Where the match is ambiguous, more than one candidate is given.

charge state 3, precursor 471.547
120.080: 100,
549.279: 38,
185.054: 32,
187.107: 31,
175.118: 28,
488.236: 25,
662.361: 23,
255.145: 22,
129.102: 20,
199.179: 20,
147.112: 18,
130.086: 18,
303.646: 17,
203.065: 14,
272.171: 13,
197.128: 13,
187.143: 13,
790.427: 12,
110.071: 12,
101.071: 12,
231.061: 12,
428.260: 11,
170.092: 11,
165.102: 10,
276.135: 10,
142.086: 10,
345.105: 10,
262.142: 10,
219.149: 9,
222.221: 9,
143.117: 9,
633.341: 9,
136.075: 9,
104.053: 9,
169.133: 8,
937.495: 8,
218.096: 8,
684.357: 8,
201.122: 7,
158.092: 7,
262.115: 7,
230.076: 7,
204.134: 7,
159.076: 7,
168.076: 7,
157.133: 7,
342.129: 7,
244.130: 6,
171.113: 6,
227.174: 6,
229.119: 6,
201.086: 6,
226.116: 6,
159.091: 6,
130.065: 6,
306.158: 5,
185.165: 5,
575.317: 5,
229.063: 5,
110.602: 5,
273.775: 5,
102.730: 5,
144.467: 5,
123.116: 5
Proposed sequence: DDNMFQIGK[Carboxymethyl]MR [0.75]; else something unlisted [0.25]
Measured neutral mass: 1411.619 Da
Ions assigned: 101.071 [Imm-Q]; 104.053 [Imm-M]; 120.080 [Imm-F]; 158.092 [y1-NH3]; 175.118 [y1]; 203.065 [a2]; 231.061 [b2]; 306.158 [y2]; 345.105 [b3]; 549.279 [y4]; 662.361 [y5]; 790.427 [y6]; 937.495 [y7]

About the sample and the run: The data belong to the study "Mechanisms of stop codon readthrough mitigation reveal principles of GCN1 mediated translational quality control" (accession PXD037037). The study's record names Caenorhabditis elegans and Homo sapiens. The enzyme used for digestion was trypsin. Mass spectrometer: Q Exactive HF. Fragmentation method: HCD.